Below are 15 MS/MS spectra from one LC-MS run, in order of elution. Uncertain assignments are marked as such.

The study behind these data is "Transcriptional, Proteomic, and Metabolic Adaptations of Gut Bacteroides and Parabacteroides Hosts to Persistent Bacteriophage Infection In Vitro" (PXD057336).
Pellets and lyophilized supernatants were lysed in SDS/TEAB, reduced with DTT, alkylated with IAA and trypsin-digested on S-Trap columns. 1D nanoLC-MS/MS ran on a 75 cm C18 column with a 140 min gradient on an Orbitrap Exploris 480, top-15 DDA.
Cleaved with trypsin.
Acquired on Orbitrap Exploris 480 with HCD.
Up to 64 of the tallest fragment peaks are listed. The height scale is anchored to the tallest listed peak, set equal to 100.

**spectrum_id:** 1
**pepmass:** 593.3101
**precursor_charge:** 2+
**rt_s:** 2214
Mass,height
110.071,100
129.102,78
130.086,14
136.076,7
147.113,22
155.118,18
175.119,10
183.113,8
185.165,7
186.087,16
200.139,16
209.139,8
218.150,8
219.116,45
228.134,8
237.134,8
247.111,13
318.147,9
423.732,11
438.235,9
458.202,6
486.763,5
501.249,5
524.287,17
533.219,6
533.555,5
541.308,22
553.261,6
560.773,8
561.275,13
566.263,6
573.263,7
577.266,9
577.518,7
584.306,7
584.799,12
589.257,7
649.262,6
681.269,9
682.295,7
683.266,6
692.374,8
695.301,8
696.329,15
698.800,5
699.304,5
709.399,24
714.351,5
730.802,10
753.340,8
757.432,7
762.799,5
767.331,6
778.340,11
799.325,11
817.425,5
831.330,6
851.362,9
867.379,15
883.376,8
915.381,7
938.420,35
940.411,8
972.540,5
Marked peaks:
175.119: y1
541.308: b5
817.425: b7
524.287: b5-NH3
584.306: parent-H2O^2
584.799: parent-NH3^2
110.071: H immonium
Suggested sequence: ARELAFEGHR
Confidence: low, 55%
Neutral mass: 1184.606 Da

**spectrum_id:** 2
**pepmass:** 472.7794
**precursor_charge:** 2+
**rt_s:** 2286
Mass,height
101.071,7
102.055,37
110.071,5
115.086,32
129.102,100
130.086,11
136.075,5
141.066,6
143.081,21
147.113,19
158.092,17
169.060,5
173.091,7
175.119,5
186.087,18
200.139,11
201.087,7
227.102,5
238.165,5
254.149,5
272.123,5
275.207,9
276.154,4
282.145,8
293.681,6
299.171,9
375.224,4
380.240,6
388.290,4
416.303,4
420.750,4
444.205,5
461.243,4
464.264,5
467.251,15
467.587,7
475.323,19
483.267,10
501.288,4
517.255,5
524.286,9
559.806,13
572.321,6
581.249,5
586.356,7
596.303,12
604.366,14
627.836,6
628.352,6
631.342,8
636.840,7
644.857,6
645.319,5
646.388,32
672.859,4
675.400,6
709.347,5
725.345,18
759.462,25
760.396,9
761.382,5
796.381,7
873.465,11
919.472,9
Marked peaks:
147.113: y1
646.388: y5
380.240: y6^2
186.087: b2
299.171: b3
129.102: y1-H2O
130.086: y1-NH3
169.060: b2-NH3
282.145: b3-NH3
158.092: a2
464.264: parent-NH3^2
102.055: E immonium
Suggested sequence: NAITELRK
Confidence: very high, 99%
Formula: C40H73N13O13 | Bond coverage: 3 of 7 | Neutral mass: 943.544 Da | Stretches of unproven order: N1-A2, T4-R7
Further peaks fit a co-eluting peptide: AAEAAKIEGAQVEK, charge 3, m/z 472.26; its peaks: b2 143.081, b3 272.123, y2 276.154, y3 375.224, y6 631.342, y8 873.465

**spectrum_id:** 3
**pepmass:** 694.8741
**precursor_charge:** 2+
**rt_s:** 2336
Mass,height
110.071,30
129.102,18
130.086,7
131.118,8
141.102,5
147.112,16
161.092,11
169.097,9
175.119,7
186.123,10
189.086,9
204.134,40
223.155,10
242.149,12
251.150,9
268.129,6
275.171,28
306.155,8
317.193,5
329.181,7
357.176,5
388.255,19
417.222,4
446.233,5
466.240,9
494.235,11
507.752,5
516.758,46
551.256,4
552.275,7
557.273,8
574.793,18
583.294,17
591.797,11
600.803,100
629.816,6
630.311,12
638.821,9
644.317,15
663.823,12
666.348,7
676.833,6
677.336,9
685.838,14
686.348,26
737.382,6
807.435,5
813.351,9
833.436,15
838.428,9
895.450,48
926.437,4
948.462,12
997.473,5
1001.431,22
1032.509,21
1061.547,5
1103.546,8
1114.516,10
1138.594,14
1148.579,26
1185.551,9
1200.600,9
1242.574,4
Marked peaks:
175.119: y1
329.181: y6^2
1138.594: y11
251.150: b2
926.437: b9-NH3
223.155: a2
686.348: parent-NH3^2
110.071: H immonium
Suggested sequence: HIGLSSHNPTVAR
Confidence: low, 55%
Close rivals: HLTQWEVKYGK, very low, 5%
Neutral mass: 1387.734 Da
Further peaks fit a co-eluting peptide: TSPAHGTAYDIAGK, charge 2, m/z 694.84; its peaks: y1 147.112, b2 189.086, y2 204.134, y3 275.171, b4 357.176, y4 388.255, b5 494.235, b6 551.256, y6 666.348, y7 737.382, y8 838.428, y9 895.450, b10 1001.431, y10 1032.509, y11 1103.546, b11 1114.516, b12 1185.551, y12 1200.600, b13 1242.574

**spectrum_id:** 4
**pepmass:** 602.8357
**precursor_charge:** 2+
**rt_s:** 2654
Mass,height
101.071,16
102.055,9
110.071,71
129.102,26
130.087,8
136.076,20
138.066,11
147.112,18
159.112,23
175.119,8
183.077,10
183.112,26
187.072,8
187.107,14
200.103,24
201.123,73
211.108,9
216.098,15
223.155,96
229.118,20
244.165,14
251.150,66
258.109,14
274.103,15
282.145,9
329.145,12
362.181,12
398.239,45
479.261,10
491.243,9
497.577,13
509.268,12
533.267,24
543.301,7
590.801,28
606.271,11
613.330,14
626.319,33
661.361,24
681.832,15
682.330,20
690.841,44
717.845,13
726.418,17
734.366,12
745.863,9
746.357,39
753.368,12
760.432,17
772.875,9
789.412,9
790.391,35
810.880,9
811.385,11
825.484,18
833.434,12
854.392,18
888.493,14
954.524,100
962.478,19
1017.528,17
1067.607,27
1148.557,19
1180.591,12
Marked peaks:
147.112: y1
244.165: y2
398.239: y4
613.330: y6
726.418: y7
825.484: y8
954.524: y9
1067.607: y10
251.150: b2
479.261: b4
129.102: y1-H2O
130.087: y1-NH3
362.181: b3-H2O
223.155: a2
102.055: E immonium
110.071: H immonium
Suggested sequence: HIEVITNPGPK
Confidence: very high, 99%
Formula: C54H89N15O16 | Bond coverage: 8 of 10 | Neutral mass: 1203.657 Da | Stretches of unproven order: T6-N7, P8-G9
Further peaks fit a co-eluting peptide: VSDAASQWEVKDGSAEK, charge 3, m/z 602.95; its peaks: b2 187.107, y5 491.243, y6 606.271, y7 734.366, y8 833.434, y9 962.478, y10 1148.557

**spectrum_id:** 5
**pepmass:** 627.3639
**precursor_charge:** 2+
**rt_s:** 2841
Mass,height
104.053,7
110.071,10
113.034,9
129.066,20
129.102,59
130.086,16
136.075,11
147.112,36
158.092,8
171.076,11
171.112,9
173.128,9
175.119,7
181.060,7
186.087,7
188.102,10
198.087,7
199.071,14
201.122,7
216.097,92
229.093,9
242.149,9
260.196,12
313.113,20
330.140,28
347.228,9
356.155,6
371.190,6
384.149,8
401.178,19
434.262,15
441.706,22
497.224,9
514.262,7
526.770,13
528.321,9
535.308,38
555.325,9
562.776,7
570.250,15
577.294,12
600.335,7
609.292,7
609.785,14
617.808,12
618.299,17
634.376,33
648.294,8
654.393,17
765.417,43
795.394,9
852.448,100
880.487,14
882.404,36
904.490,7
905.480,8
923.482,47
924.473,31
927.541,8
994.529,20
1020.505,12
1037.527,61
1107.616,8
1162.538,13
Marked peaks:
147.112: y1
260.196: y2
600.335: y5
555.325: b5
654.393: b6
880.487: b8
994.529: b9
1107.616: b10
129.102: y1-H2O
130.086: y1-NH3
Suggested sequence: ILRGDVPENLK
Confidence: high, 90%
Formula: C55H96N16O17 | Bond coverage: 5 of 10 | Neutral mass: 1252.713 Da | Stretches of unproven order: I1-D5, P7-E8
Further peaks fit a co-eluting peptide: TNNASMVTSSLK, charge 2, m/z 626.81; its peaks: b2 216.097, b3 330.140, y3 347.228, b4 401.178, y4 434.262, y5 535.308, y6 634.376, y7 765.417, y8 852.448, y9 923.482, y10 1037.527

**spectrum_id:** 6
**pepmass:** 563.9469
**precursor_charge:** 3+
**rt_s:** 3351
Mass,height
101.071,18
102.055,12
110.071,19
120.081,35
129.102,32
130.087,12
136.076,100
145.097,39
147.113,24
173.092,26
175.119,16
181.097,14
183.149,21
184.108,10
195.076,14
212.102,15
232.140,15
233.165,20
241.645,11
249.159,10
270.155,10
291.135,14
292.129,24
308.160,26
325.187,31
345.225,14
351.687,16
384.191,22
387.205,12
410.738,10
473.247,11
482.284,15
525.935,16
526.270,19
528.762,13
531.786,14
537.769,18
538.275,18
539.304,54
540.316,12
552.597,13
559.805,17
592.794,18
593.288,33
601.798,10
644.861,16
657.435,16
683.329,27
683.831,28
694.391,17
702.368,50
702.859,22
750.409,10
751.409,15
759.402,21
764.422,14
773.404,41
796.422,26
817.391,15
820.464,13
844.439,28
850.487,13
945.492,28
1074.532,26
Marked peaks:
175.119: y1
232.140: y2
345.225: y3
482.284: y4
241.645: y4^2
539.304: y5
270.155: y5^2
702.368: y6
351.687: y6^2
773.404: y7
387.205: y7^2
844.439: y8
945.492: y9
473.247: y9^2
1074.532: y10
537.769: y10^2
601.798: y11^2
683.329: y12^2
525.935: y14^3
212.102: b2
325.187: b3
528.762: y10-H2O^2
592.794: y11-H2O^2
593.288: y11-NH3^2
195.076: b2-NH3
308.160: b3-NH3
184.108: a2
145.097: internal-TA-CO
173.092: internal-TA
292.129: internal-YQ
101.071: Q immonium
102.055: E immonium
110.071: H immonium
136.076: Y immonium
526.270: y14^3 13C
538.275: y10^2 13C
683.831: y12^2 13C
Suggested sequence: NPIYQETAAYGHLGR
Confidence: very high, 99%
Formula: C75H112N22O23 | Bond coverage: 14 of 14 | Protein's organism: Bacteroides intestinalis | Neutral mass: 1688.819 Da | Stretches of unproven order: none

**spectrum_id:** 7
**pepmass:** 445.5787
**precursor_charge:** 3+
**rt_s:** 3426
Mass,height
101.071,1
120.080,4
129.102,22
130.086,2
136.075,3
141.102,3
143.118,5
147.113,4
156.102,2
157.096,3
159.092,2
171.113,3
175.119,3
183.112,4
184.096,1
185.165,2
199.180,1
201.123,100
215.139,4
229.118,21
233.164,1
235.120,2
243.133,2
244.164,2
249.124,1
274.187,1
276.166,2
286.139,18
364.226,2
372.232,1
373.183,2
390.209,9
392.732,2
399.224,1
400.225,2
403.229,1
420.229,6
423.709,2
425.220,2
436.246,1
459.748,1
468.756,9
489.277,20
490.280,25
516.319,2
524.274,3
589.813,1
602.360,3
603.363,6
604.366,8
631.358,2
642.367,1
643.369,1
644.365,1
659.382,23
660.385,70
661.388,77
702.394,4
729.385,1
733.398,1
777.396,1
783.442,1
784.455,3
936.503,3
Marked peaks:
147.113: y1
631.358: y5
702.394: y6
420.229: y7^2
936.503: y8
468.756: y8^2
589.813: y10^2
157.096: b2
399.224: b4
130.086: y1-NH3
524.274: y9-H2O^2
400.225: b8-H2O^2
129.102: a2
101.071: Q immonium
159.092: W immonium
Suggested sequence: GVIEPHALGQWK
Confidence: high, 90%
Formula: C62H95N17O16 | Bond coverage: 6 of 11 | Neutral mass: 1333.714 Da | Stretches of unproven order: G1-V2, I3-E4, L8-W11

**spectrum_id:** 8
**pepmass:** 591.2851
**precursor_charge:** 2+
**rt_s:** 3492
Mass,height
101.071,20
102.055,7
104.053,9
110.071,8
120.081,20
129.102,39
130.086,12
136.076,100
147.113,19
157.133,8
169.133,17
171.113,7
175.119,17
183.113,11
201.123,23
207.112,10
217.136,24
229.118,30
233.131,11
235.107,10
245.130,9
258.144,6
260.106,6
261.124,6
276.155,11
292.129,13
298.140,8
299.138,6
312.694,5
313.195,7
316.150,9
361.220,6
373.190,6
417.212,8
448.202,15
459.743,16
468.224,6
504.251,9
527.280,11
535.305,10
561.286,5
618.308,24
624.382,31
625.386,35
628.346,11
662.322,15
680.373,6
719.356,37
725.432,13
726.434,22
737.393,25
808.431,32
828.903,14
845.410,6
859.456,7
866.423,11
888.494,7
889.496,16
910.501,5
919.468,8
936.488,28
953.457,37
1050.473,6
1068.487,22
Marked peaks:
147.113: y1
276.155: y2
448.202: y4
561.286: y5
618.308: y6
719.356: y7
866.423: y8
953.457: y9
1068.487: y10
229.118: b2
316.150: b3
129.102: y1-H2O
130.086: y1-NH3
258.144: y2-H2O
468.224: y9-H2O^2
1050.473: y10-H2O
298.140: b3-H2O
201.123: a2
102.055: E immonium
120.081: F immonium
Suggested sequence: LDSFTGIGDEK
Confidence: very high, 99%
Formula: C51H80N12O20 | Bond coverage: 9 of 10 | Neutral mass: 1180.556 Da | Stretches of unproven order: G8-D9

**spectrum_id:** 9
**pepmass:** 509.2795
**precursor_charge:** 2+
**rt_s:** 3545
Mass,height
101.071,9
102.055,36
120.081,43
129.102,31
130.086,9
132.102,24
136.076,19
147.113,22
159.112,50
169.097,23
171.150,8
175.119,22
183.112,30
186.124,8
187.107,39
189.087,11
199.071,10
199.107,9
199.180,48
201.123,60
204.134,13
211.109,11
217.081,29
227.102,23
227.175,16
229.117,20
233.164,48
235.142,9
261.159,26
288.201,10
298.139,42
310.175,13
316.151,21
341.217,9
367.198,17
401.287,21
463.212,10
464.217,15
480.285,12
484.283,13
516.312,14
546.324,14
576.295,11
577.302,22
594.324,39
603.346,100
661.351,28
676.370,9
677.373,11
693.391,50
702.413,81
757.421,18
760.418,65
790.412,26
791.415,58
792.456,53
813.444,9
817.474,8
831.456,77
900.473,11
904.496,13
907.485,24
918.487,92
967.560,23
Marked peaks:
175.119: y1
288.201: y2
401.287: y3
516.312: y4
603.346: y5
702.413: y6
831.456: y7
918.487: y8
187.107: b2
316.151: b3
813.444: y7-H2O
900.473: y8-H2O
169.097: b2-H2O
298.139: b3-H2O
159.112: a2
102.055: E immonium
Suggested sequence: VSEVSDILR
Confidence: very high, 99%
Formula: C43H76N12O16 | Bond coverage: 8 of 8 | Neutral mass: 1016.544 Da | Stretches of unproven order: none

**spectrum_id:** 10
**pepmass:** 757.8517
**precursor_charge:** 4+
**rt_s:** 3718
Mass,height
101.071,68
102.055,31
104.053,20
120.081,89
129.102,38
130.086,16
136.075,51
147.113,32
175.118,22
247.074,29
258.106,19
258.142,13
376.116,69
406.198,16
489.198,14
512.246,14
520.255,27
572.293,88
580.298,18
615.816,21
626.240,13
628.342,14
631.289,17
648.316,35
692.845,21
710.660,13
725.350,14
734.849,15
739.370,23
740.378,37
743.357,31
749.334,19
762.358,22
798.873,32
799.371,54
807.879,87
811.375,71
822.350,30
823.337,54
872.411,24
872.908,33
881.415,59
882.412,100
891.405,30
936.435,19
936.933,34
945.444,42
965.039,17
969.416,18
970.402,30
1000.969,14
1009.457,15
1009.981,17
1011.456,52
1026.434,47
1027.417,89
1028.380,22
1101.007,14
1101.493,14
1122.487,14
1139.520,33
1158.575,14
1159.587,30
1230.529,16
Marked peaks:
147.113: y1
520.255: y4
648.316: y5
811.375: y6
882.412: y7
1011.456: y8
1139.520: y9
743.357: b12^2
807.879: b13^2
881.415: b14^2
945.444: b15^2
129.102: y1-H2O
130.086: y1-NH3
258.142: y2-NH3
631.289: y5-NH3
1122.487: y9-NH3
120.081: b2-H2O^2
725.350: b6-NH3
734.849: b12-NH3^2
798.873: b13-H2O^2
799.371: b13-NH3^2
872.411: b14-H2O^2
872.908: b14-NH3^2
936.435: b15-H2O^2
936.933: b15-NH3^2
1000.969: b16-NH3^2
1101.007: b18-NH3^2
101.071: a1
247.074: internal-DM
258.106: internal-QE
102.055: E immonium
104.053: M immonium
136.075: Y immonium
Suggested sequence: QKELQDMAQRQEEFQQEAYQNMQK
Confidence: high, 90%
Formula: C126H198N38O45S2 | Bond coverage: 10 of 23 | Protein's organism: Bacteroides intestinalis | Neutral mass: 3027.378 Da | Stretches of unproven order: Q1-E12, N21-Q23

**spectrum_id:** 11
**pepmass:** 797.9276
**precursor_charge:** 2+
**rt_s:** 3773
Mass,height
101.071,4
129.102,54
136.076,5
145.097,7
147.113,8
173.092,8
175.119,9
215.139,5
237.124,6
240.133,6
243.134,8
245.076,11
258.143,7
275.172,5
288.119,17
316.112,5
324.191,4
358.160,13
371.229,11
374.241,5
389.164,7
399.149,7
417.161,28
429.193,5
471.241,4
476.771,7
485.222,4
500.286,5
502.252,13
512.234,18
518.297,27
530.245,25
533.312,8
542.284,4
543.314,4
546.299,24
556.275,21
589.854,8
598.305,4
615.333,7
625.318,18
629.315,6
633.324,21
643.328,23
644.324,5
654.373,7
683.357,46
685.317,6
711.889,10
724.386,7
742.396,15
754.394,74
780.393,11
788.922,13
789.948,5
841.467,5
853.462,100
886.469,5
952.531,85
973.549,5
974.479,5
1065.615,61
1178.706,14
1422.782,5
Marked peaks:
175.119: y1
546.299: y5
683.357: y6
754.394: y7
853.462: y8
952.531: y9
476.771: y9^2
1065.615: y10
533.312: y10^2
1178.706: y11
589.854: y11^2
654.373: y12^2
711.889: y13^2
173.092: b2
288.119: b3
417.161: b4
530.245: b5
643.328: b6
742.396: b7
841.467: b8
399.149: b4-H2O
512.234: b5-H2O
625.318: b6-H2O
724.386: b7-H2O
145.097: a2
389.164: a4
502.252: a5
615.333: a6
788.922: parent-H2O^2
215.139: internal-EL-CO
243.134: internal-EL
245.076: internal-DE
316.112: internal-ADE
358.160: internal-DEL
471.241: internal-DELL
Suggested sequence: TADELLVVAHGNSLR
Confidence: very high, 99%
Formula: C68H115N21O23 | Bond coverage: 10 of 14 | Neutral mass: 1593.841 Da | Stretches of unproven order: T1-A2, G11-L14

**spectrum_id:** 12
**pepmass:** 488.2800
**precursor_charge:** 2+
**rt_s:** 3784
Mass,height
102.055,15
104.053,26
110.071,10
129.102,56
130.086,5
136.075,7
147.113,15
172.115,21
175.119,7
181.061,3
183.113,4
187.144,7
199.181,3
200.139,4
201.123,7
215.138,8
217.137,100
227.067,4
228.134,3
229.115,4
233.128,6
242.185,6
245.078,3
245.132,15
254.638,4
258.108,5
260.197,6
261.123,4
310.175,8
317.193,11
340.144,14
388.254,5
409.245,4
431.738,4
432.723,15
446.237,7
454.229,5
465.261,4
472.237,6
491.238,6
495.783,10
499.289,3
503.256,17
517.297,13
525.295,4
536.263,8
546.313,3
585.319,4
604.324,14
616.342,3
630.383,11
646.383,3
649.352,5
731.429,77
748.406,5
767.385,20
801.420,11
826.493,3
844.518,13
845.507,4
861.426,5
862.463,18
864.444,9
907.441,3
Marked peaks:
147.113: y1
260.197: y2
388.254: y3
517.297: y4
630.383: y5
731.429: y6
844.518: y7
245.132: b2
129.102: y1-H2O
130.086: y1-NH3
242.185: y2-H2O
499.289: y4-H2O
217.137: a2
187.144: internal-IT-CO
215.138: internal-IT
258.108: internal-EQ
472.237: internal-TIEQ
102.055: E immonium
104.053: M immonium
Suggested sequence: MITIEQLK
Confidence: very high, 99%
Formula: C43H78N10O13S | Bond coverage: 7 of 7 | Neutral mass: 974.545 Da | Stretches of unproven order: none
Further peaks fit a co-eluting peptide: AMHPVLEELKGQIGEAAR, charge 4, m/z 488.01; its peaks: y1 175.119, y3 317.193, b3 340.144, y4 446.237, y5 503.256, b5 536.263, y6 616.342, b6 649.352, y8 801.420

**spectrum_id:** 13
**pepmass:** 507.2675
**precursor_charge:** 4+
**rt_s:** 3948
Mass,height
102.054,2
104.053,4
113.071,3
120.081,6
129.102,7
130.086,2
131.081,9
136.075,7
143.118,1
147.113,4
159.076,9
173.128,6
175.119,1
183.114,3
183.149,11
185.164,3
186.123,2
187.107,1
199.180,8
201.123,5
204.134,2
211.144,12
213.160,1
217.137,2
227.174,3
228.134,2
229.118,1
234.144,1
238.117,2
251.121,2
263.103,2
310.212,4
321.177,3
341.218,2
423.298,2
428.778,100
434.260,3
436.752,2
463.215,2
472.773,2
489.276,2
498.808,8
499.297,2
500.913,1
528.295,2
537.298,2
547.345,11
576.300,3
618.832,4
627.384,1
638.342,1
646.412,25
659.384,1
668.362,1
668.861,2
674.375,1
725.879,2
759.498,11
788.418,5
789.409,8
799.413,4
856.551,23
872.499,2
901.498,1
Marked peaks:
147.113: y1
472.773: y9^2
537.298: y10^2
618.832: y11^2
668.362: y12^2
725.879: y13^2
799.413: y14^2
229.118: b2
576.300: b5
129.102: y1-H2O
130.086: y1-NH3
627.384: y6-H2O
528.295: y10-H2O^2
102.054: a1
201.123: a2
120.081: F immonium
136.075: Y immonium
668.861: y12^2 13C
Suggested sequence: EVSLFDVYEGKNLEAGKK
Confidence: high, 90%
Formula: C91H144N22O30 | Bond coverage: 8 of 17 | Protein's organism: Bacteroides intestinalis | Neutral mass: 2025.041 Da | Stretches of unproven order: E1-V2, S3-L4, G10-K17
Further peaks fit a co-eluting peptide: GTPLVILSSK, charge 2, m/z 507.81; its peaks: b2 159.076, y2 234.144, y3 321.177, y4 434.260, y5 547.345, y6 646.412, y7 759.498, y8 856.551

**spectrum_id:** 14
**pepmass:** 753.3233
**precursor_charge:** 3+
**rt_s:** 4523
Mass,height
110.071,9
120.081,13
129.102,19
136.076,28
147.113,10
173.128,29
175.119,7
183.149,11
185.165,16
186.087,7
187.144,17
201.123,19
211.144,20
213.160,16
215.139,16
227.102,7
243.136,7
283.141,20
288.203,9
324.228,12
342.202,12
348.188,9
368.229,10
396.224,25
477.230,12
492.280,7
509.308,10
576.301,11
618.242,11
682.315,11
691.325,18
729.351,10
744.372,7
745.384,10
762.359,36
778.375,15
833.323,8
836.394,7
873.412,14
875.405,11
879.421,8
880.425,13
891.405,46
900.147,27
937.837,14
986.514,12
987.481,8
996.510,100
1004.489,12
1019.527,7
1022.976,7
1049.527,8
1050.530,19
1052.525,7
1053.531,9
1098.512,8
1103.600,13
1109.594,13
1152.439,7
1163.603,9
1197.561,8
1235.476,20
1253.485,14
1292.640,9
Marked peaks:
147.113: y1
348.188: y3
477.230: y4
576.301: y5
691.325: y6
762.359: y7
891.405: y8
1004.489: y9
833.323: b7
1152.439: b10
1253.485: b11
129.102: y1-H2O
1235.476: b11-H2O
618.242: b11-H2O^2
110.071: H immonium
120.081: F immonium
136.076: Y immonium
Suggested sequence: YDTMHGQFDGTIEADVENSK selected as M+1
Confidence: high, 90%
Formula: C95H141N25O37S | Bond coverage: 10 of 19 | Neutral mass: 2256.948 Da (M+1 peak) | Stretches of unproven order: Y1-Q7, F8-G10, N18-S19
Further peaks fit a co-eluting peptide: LVELGLTPNADAYK, charge 2, m/z 752.41; its peaks: b2 213.160, b3 342.202, y7 778.375, y8 879.421, y10 1049.527

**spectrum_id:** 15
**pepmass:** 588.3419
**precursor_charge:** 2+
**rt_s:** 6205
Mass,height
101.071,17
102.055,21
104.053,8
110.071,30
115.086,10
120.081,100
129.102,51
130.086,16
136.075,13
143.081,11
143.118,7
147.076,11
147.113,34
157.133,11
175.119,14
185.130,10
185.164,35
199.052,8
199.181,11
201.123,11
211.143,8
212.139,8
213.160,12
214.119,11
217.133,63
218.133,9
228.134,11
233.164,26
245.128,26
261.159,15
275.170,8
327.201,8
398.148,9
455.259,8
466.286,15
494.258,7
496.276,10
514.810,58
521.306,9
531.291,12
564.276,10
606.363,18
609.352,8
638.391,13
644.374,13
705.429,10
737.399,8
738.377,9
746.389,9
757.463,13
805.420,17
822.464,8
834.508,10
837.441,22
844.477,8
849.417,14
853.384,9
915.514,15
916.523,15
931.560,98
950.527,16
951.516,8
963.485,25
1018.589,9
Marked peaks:
147.113: y1
521.306: y4
834.508: y7
931.560: y8
466.286: y8^2
514.810: y9^2
245.128: b2
129.102: y1-H2O
130.086: y1-NH3
217.133: a2
638.391: internal-PSLINI
120.081: F immonium
Suggested sequence: FPPSLINIFK
Confidence: very high, 99%
Formula: C59H90N12O13 | Bond coverage: 5 of 9 | Neutral mass: 1174.669 Da | Stretches of unproven order: S4-I6, N7-F9